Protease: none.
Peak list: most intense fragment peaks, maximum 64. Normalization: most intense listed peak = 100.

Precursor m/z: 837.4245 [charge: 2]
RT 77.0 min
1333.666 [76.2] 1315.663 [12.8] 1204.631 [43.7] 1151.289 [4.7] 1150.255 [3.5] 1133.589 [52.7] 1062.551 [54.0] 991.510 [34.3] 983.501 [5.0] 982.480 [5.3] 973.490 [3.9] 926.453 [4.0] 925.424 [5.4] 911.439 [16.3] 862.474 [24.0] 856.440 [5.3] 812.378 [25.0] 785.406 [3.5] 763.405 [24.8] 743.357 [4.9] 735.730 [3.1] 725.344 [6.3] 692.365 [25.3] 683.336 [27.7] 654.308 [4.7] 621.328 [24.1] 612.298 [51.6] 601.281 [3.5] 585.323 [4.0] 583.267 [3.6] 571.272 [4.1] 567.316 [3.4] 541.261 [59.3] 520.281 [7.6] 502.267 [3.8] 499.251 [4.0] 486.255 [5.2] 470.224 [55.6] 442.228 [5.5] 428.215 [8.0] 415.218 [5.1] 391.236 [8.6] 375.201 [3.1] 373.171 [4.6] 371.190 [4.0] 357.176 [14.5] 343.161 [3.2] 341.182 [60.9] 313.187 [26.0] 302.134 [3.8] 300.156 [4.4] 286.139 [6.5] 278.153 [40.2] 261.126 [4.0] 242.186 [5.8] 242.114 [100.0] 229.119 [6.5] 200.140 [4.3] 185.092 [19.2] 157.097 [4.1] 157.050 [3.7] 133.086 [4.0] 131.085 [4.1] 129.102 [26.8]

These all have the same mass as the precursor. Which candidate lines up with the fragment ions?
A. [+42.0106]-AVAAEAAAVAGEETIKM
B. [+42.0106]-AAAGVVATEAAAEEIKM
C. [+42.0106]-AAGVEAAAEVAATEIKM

Option C. Matches among the b and y ions: 3 for A, 4 for B and 22 for C.

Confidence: 0.99
Peak identities:
157.097 a2
185.092 b2
229.119 int. VE
242.114 b3
242.186 int. IK
261.126 y2-17
278.153 y2
286.139 int. GVE
300.156 int. VEA
302.134 int. ATE
313.187 a4
341.182 b4
343.161 int. EAAA
357.176 int. AGVE
371.190 int. VEAA
373.171 int. AATE
391.236 y3
415.218 int. ATEI
442.228 a5
470.224 b5
502.267 y4-18
520.281 y4
541.261 b6
612.298 b7
621.328 y5
683.336 b8
692.365 y6
763.405 y7
812.378 b9
862.474 y8
911.439 b10
982.480 b11
991.510 y9
1062.551 y10
1133.589 y11
1204.631 y12
1315.663 y13-18
1333.666 y13